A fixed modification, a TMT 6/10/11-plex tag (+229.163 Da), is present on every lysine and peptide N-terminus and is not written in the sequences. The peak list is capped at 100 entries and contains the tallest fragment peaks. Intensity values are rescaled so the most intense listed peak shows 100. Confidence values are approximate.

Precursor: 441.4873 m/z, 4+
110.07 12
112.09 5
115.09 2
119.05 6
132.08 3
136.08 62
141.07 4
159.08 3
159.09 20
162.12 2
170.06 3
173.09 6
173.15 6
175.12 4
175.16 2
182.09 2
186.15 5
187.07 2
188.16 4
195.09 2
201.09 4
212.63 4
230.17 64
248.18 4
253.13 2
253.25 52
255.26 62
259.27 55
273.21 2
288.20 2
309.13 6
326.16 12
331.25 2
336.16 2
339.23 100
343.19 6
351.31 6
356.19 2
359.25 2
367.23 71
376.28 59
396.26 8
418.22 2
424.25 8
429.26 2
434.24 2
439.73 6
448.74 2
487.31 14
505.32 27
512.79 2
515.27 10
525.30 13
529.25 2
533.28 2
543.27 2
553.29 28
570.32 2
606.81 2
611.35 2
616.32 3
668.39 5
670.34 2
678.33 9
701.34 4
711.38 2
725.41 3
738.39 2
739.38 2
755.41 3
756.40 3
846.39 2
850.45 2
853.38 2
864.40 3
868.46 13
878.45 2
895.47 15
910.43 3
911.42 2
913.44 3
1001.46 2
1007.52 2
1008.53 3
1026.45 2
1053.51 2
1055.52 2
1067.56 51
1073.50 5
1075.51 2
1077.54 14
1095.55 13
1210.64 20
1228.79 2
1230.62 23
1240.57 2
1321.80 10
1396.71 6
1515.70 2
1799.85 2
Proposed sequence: HGEWRP(ox)SYEK, 90%
Mods: oxidation on P6 | Monoisotopic mass: 1761.9204 Da | Precursor mass error: -0.2 ppm | Bonds covered: 9 of 9 | Observed mass: 1761.920 Da | Order not shown by the fragments: none
Explained peaks: a1 (339.23), b1 (367.23), tag ion (230.17), imm. Y (136.08), y1 (376.28), a7 (1067.56), b3 (553.29), y2 (505.32), imm. W (159.09), y7 (1210.64), b5 (895.47), b7-H2O (1077.54), y2-H2O (487.31), y5 (868.46), b7 (1095.55), a3 (525.30), imm. H (110.07), b2 (424.25), a2 (396.26), y9 (1396.71), WR internal (343.19), P(ox)S-CO internal (173.09), b5-NH3 2+ (439.73), imm. R-NH3 (112.09), y3 (668.39), P(ox)S internal (201.09), b2 2+ (212.63), y4 (755.41), GE-CO internal (159.08), b6 (1008.53), GE internal (187.07), y1-NH3 (359.25), b4 (739.38), b5-NH3 (878.45), y6 2+ (512.79), y8 2+ (670.34), GEWR internal (529.25), WRP(ox)S internal (543.27), y5-H2O (850.45), a4 (711.38), y4-NH3 (738.39)

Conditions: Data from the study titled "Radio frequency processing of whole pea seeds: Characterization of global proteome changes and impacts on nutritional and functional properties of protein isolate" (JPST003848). organism=Lathyrus oleraceus subsp. oleraceus. Sample conditions: material: seed protein isolate. Digestion: trypsin. Spectra from Q Exactive.